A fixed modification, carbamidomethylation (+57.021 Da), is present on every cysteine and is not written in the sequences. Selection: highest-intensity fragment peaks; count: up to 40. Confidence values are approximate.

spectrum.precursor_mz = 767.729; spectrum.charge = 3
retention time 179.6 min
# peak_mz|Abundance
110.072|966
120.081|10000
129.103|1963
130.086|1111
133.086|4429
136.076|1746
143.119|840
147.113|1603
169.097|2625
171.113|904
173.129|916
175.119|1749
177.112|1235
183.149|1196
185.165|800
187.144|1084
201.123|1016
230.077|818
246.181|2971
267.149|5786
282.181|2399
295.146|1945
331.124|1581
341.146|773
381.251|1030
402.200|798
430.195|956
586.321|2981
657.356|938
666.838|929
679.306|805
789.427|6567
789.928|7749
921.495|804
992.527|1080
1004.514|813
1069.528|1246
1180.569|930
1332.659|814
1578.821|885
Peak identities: 147.113 [y1] | 246.181 [y2] | 586.321 [y5] | 657.356 [y6] | 789.427 [y15^2] | 295.146 [b2] | 129.103 [y1-18] | 130.086 [y1-17] | 1180.569 [y11-17] | 267.149 [a2] | 169.097 [internal PA] | 230.077 [internal DN] | 282.181 [internal PAL] | 331.124 [internal TDN] | 341.146 [internal PQD] | 381.251 [internal VPAL] | 430.195 [internal TDNV] | 110.072 [imm H] | 120.081 [imm F] | 789.928 [y15^2 isotope]
Proposed peptide: FFTDNVPALVQGFHAAPQDVK (90%)
PTMs: none | Calculated monoisotopic mass: 2300.1590 Da | Share of listed intensity explained: 70% | From protein: MMS19 nucleotide excision repair protein homolog (MMS19, Q96T76) | Protein positions: 868-888 | Species: Homo sapiens | Order taken from the database: T3-V6, P7-A15, P17-D19

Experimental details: The sample analysed here came from Homo sapiens. Experimental condition: method: Q Exactive, LC-MS/MS. Digestion protease: trypsin. For these spectra the fragmentation method was HCD.